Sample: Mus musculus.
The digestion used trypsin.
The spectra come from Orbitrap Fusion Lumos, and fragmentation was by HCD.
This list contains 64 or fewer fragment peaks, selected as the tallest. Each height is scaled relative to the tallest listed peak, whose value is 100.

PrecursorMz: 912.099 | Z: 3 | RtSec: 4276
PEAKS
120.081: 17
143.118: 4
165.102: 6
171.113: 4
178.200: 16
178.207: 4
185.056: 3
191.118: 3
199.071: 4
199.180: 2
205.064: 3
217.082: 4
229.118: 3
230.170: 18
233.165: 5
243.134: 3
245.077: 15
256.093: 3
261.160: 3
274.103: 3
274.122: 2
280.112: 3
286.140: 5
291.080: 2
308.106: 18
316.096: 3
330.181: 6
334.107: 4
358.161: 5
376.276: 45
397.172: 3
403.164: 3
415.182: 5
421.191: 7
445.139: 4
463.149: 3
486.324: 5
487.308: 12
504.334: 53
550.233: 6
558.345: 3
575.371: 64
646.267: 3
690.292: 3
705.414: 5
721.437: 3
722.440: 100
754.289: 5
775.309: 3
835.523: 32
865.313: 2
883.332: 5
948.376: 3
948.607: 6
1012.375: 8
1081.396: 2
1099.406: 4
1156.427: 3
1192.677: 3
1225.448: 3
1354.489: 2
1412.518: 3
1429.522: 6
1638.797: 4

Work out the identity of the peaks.
imm(F) (120.081) | int(GL-CO) (143.118) | int(GL) (171.113) | int(ES-H2O) (199.071) | int(GM[Oxidation]) (205.064) | int(ES) (217.082) | int(LD) (229.118) | whole tag (230.170) | int(IF-CO) (233.165) | int(LE) (243.134) | int(DE) (245.077) | int(ESG-H2O) (256.093) | int(IF) (261.160) | int(ESG) (274.103) | int(C[Carbamidomethyl]L) (274.122) | a2 (280.112) | int(GLD) (286.140) | b2 (308.106) | int(EGM[Oxidation]-H2O) (316.096) | int(EGM[Oxidation]) (334.107) | int(LDE) (358.161) | y1 (376.276) | int(C[Carbamidomethyl]LE) (403.164) | int(EGLD) (415.182) | b3 (421.191) | int(EGM[Oxidation]E) (463.149) | y2-H2O (486.324) | y2-NH3 (487.308) | y2 (504.334) | b4 (550.233) | y3-NH3 (558.345) | y3 (575.371) | b6-CH4SO (690.292) | y4-NH3 (705.414) | y4 (722.440) | b6 (754.289) | y5 (835.523) | b7-H2O (865.313) | b7 (883.332) | b8-CH4SO (948.376) | y6 (948.607) | b8 (1012.375) | b9-H2O (1081.396) | b9 (1099.406) | b10 (1156.427) | y8 (1192.677) | b11-H2O (1225.448) | b12-H2O (1354.489) | b13 (1429.522)

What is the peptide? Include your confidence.
FC[Carbamidomethyl]LEGM[Oxidation]EESGSEGLDELIFAQK[TMT6plex] [99%]

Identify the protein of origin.
Cytosolic non-specific dipeptidase (Cndp2, Q9D1A2), residues 160 to 181.

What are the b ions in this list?
b2, b3, b4, b6, b7, b8, b9, b10 and b13.

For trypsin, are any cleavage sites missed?
Missed cleavages: none.